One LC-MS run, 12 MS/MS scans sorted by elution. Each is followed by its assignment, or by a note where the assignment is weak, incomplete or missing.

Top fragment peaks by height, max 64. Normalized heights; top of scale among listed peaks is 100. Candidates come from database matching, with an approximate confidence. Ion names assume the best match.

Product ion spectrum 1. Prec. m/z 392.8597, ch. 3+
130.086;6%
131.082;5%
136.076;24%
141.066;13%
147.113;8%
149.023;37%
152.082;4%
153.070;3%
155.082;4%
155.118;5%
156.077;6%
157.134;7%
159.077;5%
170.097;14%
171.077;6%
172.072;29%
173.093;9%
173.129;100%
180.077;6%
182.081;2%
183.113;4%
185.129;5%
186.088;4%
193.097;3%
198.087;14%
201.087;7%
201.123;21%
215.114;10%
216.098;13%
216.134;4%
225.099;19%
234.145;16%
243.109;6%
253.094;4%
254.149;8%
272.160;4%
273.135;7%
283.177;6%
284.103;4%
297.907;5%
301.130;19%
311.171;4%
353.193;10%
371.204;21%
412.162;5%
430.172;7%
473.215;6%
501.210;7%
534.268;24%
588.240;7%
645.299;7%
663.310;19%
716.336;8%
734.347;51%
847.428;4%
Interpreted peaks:
m/z 147.11: y1 +K
m/z 234.15: y2 +S
m/z 371.20: y3 +H
m/z 534.27: y4 +Y
m/z 663.31: y5 +E
m/z 734.35: y6 +A
m/z 847.43: y7 +L
m/z 172.07: b3 +GGG
m/z 243.11: b4 +A
m/z 130.09: y1-NH3
m/z 216.13: y2-H2O
m/z 353.19: y3-H2O
m/z 645.30: y5-H2O
m/z 716.34: y6-H2O
m/z 225.10: b4-H2O
m/z 215.11: a4
m/z 186.09: GGA internal
m/z 198.09: GAS-H2O internal
m/z 216.10: GAS internal
m/z 254.15: ASL-H2O internal
m/z 272.16: ASL internal
m/z 412.16: EYH-H2O internal
m/z 430.17: EYH internal
m/z 501.21: AEYH internal
m/z 136.08: Imm-Y
Proposed sequence: GGGASLAEYHSK
How sure: confident

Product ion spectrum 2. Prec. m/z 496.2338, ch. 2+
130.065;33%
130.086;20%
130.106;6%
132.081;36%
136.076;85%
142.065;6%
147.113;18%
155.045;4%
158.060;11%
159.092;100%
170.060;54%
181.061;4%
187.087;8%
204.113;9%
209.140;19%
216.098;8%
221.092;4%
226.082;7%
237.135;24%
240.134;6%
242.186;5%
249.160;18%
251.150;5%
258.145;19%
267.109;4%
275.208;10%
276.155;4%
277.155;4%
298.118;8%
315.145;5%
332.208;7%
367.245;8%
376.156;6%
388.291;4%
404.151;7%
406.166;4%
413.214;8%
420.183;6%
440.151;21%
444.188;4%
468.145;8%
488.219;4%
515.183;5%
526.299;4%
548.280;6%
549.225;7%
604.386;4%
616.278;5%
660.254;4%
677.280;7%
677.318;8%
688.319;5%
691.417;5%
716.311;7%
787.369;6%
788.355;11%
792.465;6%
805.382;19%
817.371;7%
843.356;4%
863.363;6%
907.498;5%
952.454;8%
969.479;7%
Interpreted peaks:
m/z 147.11: y1 +K
m/z 276.16: y2 +E
m/z 413.21: y3 +H
m/z 526.30: y4 +L
m/z 677.32: y5 +E(na)
m/z 805.38: y6 +Q
m/z 315.15: b2 +WQ
m/z 716.31: b5 +E(na)LH
m/z 130.09: y1-NH3
m/z 258.15: y2-H2O
m/z 787.37: y6-H2O
m/z 788.36: y6-NH3
m/z 298.12: b2-NH3
m/z 688.32: a5
m/z 159.09: Imm-W
Proposed sequence: WQELHEK with a sodium ion in place of a proton (+21.982 Da); the site is not settled
How sure: fairly confident

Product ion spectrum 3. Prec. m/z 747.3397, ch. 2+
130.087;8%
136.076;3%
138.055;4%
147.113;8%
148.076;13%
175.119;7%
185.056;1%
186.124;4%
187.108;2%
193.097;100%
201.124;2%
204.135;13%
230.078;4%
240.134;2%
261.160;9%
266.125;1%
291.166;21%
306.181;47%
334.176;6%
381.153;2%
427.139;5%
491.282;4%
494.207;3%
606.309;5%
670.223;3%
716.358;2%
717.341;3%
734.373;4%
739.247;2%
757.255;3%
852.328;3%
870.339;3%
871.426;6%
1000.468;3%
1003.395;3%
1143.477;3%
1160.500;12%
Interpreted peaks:
m/z 147.11: y1 +K
m/z 204.14: y2 +G
m/z 291.17: y3 +S
m/z 491.28: y5 +SI
m/z 606.31: y6 +D
m/z 734.37: y7 +Q
m/z 871.43: y8 +H
m/z 1000.47: y9 +E
m/z 1160.50: y10 +C(cam)
m/z 334.18: b2 +(cam)-YI
m/z 494.21: b3 +C(cam)
m/z 1003.40: b7
m/z 130.09: y1-NH3
m/z 186.12: y2-H2O
m/z 187.11: y2-NH3
m/z 716.36: y7-H2O
m/z 717.34: y7-NH3
m/z 1143.48: y10-NH3
m/z 193.10: a1
m/z 306.18: a2
m/z 201.12: SI internal
m/z 266.13: HQ internal
m/z 381.15: HQD internal
m/z 427.14: C(cam)EH internal
m/z 136.08: Imm-Y
Proposed sequence: (cam)-YIC(cam)EHQDSISGK
How sure: leaning

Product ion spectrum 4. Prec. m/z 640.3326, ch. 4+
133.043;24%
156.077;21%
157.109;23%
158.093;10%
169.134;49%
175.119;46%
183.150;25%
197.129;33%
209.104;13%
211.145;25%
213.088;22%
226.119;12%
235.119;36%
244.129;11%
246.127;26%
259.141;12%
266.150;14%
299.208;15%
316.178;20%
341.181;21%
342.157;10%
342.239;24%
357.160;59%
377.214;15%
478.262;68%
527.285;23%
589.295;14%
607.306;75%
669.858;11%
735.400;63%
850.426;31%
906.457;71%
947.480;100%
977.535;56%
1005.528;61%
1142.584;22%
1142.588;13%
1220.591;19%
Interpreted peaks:
m/z 175.12: y1 +R
m/z 377.21: y3 +TT
m/z 478.26: y4 +T
m/z 607.31: y5 +E
m/z 735.40: y6 +K
m/z 850.43: y7 +D
m/z 947.48: y8 +P
m/z 1220.59: y10 +C(cam)L
m/z 906.46: b8
m/z 1005.53: b9 +V
m/z 1142.58: b10 +H
m/z 669.86: b12++ +PV
m/z 157.11: y1-H2O
m/z 158.09: y1-NH3
m/z 259.14: y2-NH3
m/z 589.30: y5-H2O
m/z 977.54: a9
m/z 169.13: PV-CO internal
m/z 183.15: PI-CO internal
m/z 197.13: PV internal
m/z 211.15: PI internal
m/z 213.09: PD internal
m/z 235.12: HP internal
m/z 244.13: DK internal
m/z 341.18: PDK internal
m/z 357.16: PVC(cam) internal
m/z 133.04: Imm-C(cam)
Proposed sequence: RPIAFSD(-h2o)HVHPVC(cam)LPDKETTTR
How sure: tentative
Alternatives: RPIAFS(-h2o)DHVHPVC(cam)LPDKETTTR, doubtful

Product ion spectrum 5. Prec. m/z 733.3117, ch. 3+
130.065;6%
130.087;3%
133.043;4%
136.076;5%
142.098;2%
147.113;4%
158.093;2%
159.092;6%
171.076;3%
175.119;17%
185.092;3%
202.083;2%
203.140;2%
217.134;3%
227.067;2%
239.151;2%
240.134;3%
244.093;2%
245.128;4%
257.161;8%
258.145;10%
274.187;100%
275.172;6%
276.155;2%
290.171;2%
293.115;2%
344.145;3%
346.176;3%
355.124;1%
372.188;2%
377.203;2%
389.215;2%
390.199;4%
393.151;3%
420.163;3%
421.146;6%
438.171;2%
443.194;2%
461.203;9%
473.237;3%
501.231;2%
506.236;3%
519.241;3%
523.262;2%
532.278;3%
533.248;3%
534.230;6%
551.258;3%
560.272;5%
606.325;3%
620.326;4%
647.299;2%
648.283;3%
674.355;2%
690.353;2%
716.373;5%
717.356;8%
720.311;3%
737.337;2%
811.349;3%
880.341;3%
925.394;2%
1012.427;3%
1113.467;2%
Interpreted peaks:
m/z 147.11: y1 +K
m/z 275.17: y2 +Q
m/z 390.20: y3 +D
m/z 519.24: y4 +Q(deam)
m/z 648.28: y5 +E
m/z 811.35: y6 +Y
m/z 925.39: y7 +N
m/z 1012.43: y8 +S
m/z 1113.47: y9 +T
m/z 244.09: b2 +QD
m/z 438.17: b4 +GH
m/z 551.26: b5 +L
m/z 737.34: b6 +W
m/z 130.09: y1-NH3
m/z 257.16: y2-H2O
m/z 258.15: y2-NH3
m/z 372.19: y3-H2O
m/z 501.23: y4-H2O
m/z 227.07: b2-NH3
m/z 420.16: b4-H2O
m/z 421.15: b4-NH3
m/z 533.25: b5-H2O
m/z 534.23: b5-NH3
m/z 720.31: b6-NH3
m/z 880.34: b7-NH3
m/z 523.26: a5
m/z 133.04: Imm-C(cam)
m/z 136.08: Imm-Y
m/z 159.09: Imm-W
Proposed sequence: QDGHLWC(cam)STTSNYEQ(deam)DQK
How sure: confident

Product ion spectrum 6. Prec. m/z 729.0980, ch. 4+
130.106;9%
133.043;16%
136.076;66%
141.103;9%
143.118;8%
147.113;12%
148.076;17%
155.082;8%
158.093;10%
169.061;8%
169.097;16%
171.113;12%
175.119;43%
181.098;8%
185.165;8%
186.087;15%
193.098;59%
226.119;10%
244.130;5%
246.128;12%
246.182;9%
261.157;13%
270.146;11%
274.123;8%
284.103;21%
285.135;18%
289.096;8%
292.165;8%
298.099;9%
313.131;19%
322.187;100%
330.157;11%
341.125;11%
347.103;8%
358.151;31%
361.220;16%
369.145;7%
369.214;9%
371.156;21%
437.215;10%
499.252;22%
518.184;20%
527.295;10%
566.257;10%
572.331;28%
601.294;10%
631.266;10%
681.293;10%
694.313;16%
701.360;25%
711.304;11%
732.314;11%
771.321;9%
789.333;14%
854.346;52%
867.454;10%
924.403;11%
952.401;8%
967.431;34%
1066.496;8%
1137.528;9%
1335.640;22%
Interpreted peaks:
m/z 175.12: y1 +R
m/z 322.19: y2 +F
m/z 437.22: y3 +D
m/z 566.26: y4 +E
m/z 694.31: y5 +Q
m/z 854.35: y6 +C(cam)
m/z 967.43: y7 +I
m/z 1066.50: y8 +V
m/z 1137.53: y9 +A
m/z 358.15: b2 +(cam)-YH
m/z 518.18: b3 +C(cam)
m/z 631.27: b4 +L
m/z 732.31: b5 +T
m/z 789.33: b6 +G
m/z 952.40: b7 +Y
m/z 158.09: y1-NH3
m/z 771.32: b6-H2O
m/z 193.10: a1
m/z 330.16: a2
m/z 924.40: a7
m/z 141.10: PA-CO internal
m/z 143.12: AV-CO internal
m/z 169.10: PA internal
m/z 171.11: AV internal
m/z 244.13: DK internal
m/z 246.13: C(cam)L-CO internal
m/z 270.15: PTA internal
m/z 274.12: C(cam)L internal
m/z 289.10: C(cam)Q internal
m/z 292.17: YK internal
m/z 298.10: HC(cam) internal
m/z 369.21: PTAV internal
m/z 371.16: PASD internal
m/z 499.25: PASDK internal
m/z 133.04: Imm-C(cam)
m/z 136.08: Imm-Y
Proposed sequence: (cam)-YHC(cam)LTGYKPASDKPTAVIC(cam)QEDFR
How sure: leaning

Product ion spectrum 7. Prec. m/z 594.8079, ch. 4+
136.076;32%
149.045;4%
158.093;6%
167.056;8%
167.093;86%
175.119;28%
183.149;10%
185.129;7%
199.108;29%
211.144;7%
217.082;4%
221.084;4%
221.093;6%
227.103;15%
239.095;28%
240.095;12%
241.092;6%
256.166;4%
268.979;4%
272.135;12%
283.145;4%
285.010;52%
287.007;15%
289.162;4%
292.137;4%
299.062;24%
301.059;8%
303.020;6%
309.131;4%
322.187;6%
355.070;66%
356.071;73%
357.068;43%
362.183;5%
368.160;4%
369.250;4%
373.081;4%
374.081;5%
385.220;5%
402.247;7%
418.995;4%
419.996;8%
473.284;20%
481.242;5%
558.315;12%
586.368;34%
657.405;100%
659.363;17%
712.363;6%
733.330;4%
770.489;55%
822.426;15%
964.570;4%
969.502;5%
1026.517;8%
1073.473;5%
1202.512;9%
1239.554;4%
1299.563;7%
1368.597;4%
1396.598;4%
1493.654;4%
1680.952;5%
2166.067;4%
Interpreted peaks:
m/z 175.12: y1 +R
m/z 289.16: y2 +N
m/z 402.25: y3 +L
m/z 473.28: y4 +A
m/z 586.37: y5 +L
m/z 657.41: y6 +A
m/z 770.49: y7 +L
m/z 964.57: y8 +H(cam)
m/z 2166.07: y18
m/z 211.14: b2 +LP
m/z 712.36: b6
m/z 158.09: y1-NH3
m/z 272.14: y2-NH3
m/z 385.22: y3-NH3
m/z 183.15: a2
m/z 256.17: ALA internal
m/z 369.25: LALA internal
Proposed sequence: LPESERLPC(cam)SENH(cam)LALALNR
How sure: leaning

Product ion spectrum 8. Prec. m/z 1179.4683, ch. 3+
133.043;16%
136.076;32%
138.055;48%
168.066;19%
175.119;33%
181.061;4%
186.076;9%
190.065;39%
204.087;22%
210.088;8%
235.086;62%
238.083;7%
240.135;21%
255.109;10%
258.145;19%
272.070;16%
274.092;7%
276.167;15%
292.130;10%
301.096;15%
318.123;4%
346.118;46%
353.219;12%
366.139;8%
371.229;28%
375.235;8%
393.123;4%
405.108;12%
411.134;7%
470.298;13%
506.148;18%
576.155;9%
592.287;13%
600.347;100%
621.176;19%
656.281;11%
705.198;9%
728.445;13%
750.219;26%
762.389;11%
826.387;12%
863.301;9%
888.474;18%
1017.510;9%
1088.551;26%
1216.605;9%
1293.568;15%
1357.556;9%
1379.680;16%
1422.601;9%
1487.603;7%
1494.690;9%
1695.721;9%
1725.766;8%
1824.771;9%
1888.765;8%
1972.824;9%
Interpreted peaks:
m/z 175.12: y1 +R
m/z 276.17: y2 +T
m/z 375.24: y3 +V
m/z 600.35: y5 +PQ
m/z 728.45: y6 +K
m/z 888.47: y7 +C(cam)
m/z 1017.51: y8 +E
m/z 1088.55: y9 +A
m/z 1216.61: y10 +Q
m/z 1379.68: y11 +Y
m/z 1494.69: y12 +D
m/z 1725.77: y14 +C(cam)A
m/z 1972.82: y16 +SC(cam)
m/z 346.12: b2 +(cam)-C(cam)Q
m/z 506.15: b3 +C(cam)
m/z 621.18: b4 +D
m/z 750.22: b5 +E
m/z 863.30: b6 +L
m/z 190.07: a1
m/z 318.12: a2
m/z 292.13: YQ internal
m/z 393.12: C(cam)SY-H2O internal
m/z 405.11: C(cam)DE internal
m/z 411.13: C(cam)SY internal
m/z 133.04: Imm-C(cam)
m/z 136.08: Imm-Y
Proposed sequence: (cam)-C(cam)QC(cam)DELC(cam)SYYQSC(cam)C(cam)ADYQAEC(cam)KPQVTR
How sure: leaning

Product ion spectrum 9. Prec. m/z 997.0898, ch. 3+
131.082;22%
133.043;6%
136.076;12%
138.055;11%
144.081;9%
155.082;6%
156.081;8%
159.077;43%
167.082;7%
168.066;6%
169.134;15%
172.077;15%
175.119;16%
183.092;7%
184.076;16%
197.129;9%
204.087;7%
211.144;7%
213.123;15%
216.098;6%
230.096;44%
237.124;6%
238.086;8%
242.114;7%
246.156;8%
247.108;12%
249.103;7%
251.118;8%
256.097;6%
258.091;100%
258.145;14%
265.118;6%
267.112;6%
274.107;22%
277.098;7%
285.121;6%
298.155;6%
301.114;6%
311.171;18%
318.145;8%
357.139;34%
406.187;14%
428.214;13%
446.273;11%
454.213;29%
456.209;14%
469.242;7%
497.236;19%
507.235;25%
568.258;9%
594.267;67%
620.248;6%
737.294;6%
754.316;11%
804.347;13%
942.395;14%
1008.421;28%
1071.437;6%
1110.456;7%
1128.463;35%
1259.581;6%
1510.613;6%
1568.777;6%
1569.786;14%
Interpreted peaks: no ion series assigned
Proposed sequence: unidentified

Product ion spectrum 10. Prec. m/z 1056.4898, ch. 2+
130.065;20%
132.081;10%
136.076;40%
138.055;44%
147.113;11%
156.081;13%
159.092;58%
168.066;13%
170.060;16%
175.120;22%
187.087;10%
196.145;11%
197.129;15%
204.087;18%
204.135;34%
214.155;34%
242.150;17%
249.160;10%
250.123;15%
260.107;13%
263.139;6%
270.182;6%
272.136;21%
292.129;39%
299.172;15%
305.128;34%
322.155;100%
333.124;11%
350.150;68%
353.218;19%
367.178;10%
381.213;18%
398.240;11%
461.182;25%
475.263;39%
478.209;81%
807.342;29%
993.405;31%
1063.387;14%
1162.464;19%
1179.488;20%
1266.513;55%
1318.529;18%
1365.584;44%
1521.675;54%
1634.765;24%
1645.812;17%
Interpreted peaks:
m/z 147.11: y1 +K
m/z 204.14: y2 +G
m/z 475.26: y4 +RN(deam)
m/z 807.34: y7 +GC(cam)D
m/z 993.41: y9 +GE
m/z 1179.49: y10 +W
m/z 1266.51: y11 +S
m/z 1365.58: y12 +V
m/z 1521.68: y14 +GV
m/z 1634.77: y15 +I
m/z 350.15: b2 +WY
m/z 478.21: b3 +Q
m/z 1162.46: y10-NH3
m/z 461.18: b3-NH3
m/z 322.16: a2
m/z 214.16: QI-CO internal
m/z 242.15: QI internal
m/z 270.18: IGV internal
m/z 272.14: DR internal
m/z 292.13: YQ internal
m/z 299.17: QIG internal
m/z 398.24: QIGV internal
m/z 136.08: Imm-Y
m/z 159.09: Imm-W
Proposed sequence: WYQIGVVSWGEGC(cam)DRN(deam)GK
How sure: confident

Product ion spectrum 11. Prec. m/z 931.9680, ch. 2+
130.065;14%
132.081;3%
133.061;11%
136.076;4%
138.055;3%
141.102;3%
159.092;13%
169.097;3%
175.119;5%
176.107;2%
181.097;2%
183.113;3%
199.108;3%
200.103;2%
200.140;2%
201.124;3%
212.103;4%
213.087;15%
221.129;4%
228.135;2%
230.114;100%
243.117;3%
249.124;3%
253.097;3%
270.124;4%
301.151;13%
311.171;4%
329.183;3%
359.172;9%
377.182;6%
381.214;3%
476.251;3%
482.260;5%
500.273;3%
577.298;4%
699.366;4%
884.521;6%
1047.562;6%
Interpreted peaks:
m/z 133.06: y1 +N
m/z 230.11: y2 +P
m/z 301.15: y3 +A
m/z 249.12: b2 +FT
m/z 377.18: b3 +Q
m/z 476.25: b4 +V
m/z 577.30: b5 +T
m/z 212.10: y2-H2O
m/z 213.09: y2-NH3
m/z 359.17: b3-H2O
m/z 221.13: a2
m/z 141.10: AP-CO internal
m/z 169.10: AP internal
m/z 181.10: TP-H2O internal
m/z 183.11: VT-H2O internal
m/z 199.11: TP internal
m/z 200.10: AQ internal
m/z 200.14: QV-CO internal
m/z 201.12: VT internal
m/z 228.14: QV internal
m/z 311.17: TQV-H2O internal
m/z 329.18: TQV internal
m/z 500.27: PTSLT internal
m/z 159.09: Imm-W
Proposed sequence: FTQVTPTSLTAQWTAPN
How sure: fairly confident

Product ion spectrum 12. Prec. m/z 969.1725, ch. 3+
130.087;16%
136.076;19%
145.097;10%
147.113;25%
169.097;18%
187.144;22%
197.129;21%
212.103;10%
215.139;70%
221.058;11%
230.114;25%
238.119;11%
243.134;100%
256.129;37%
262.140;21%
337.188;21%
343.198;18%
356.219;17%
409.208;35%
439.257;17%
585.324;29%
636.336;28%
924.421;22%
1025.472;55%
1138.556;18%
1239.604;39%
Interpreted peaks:
m/z 147.11: y1 +K
m/z 262.14: y2 +D
m/z 409.21: y3 +F
m/z 636.34: y6 +GGI
m/z 924.42: y8 +C(cam)Q
m/z 1025.47: y9 +T
m/z 1138.56: y10 +I
m/z 1239.60: y11 +T
m/z 243.13: b2 +LE
m/z 356.22: b3 +L
m/z 585.32: b5 +TQ
m/z 130.09: y1-NH3
m/z 439.26: b4-H2O
m/z 215.14: a2
m/z 169.10: PA internal
m/z 212.10: TQ-H2O internal
m/z 230.11: TQ internal
m/z 238.12: PAS-H2O internal
m/z 256.13: PAS internal
m/z 343.20: LTQ internal
Proposed sequence: LELTQPASVSVALGQTATITC(cam)QGGIFDK
How sure: fairly confident

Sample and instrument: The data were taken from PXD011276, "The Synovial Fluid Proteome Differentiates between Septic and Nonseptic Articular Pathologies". The material is from Equus caballus. Synovial fluid treated with hyaluronidase, low-abundance proteins enriched with ProteoMiner beads, on-bead trypsin digestion with RapiGest; nano-LC C18 2 h gradient, Q Exactive HF positive DDA top12 HCD; Progenesis QI label-free quantification. The sample: material: synovial fluid; health: osteoarthritis; extract: ProteoMiner low-abundance protein enrichment, on-bead tryptic digest. The protease used was trypsin.